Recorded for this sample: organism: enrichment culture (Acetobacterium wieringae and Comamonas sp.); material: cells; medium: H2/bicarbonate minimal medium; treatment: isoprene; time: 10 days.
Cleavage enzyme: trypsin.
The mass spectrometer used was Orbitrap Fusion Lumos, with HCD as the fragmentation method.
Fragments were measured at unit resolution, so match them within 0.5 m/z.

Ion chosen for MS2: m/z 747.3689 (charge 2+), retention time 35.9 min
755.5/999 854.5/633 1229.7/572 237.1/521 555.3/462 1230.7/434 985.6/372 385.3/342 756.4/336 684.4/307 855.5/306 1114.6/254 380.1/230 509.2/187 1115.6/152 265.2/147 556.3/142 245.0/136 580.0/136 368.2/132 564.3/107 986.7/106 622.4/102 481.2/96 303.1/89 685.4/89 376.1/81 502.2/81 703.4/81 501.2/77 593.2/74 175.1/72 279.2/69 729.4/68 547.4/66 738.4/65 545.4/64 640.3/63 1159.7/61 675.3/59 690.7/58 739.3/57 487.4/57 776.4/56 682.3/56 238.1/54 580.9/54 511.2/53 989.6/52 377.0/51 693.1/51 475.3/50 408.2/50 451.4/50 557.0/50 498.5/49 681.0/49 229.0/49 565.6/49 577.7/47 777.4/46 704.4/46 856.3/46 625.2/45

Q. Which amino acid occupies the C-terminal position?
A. Arginine (R)

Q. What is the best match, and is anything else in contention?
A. TYDEMVAEGLPLR (prob. 99%)

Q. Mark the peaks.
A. y1 = 175.1; a2 = 237.1; b2 = 265.2; y3-NH3 = 368.2; b3 = 380.1; y3 = 385.3; a4 = 481.2; y4 = 498.5; b4 = 509.2; y5 = 555.3; y5 isotope = 556.3; b5 = 640.3; y6 = 684.4; y6 isotope = 685.4; y7 = 755.5; y7 isotope = 756.4; y8 = 854.5; y8 isotope = 855.5; y9 = 985.6; y9 isotope = 986.7; y10 = 1114.6; y10 isotope = 1115.6; y11 = 1229.7; y11 isotope = 1230.7

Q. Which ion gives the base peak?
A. Ion y7 is the peak at m/z 755.5: the last 7 residues (AEGLPLR), charge 1+.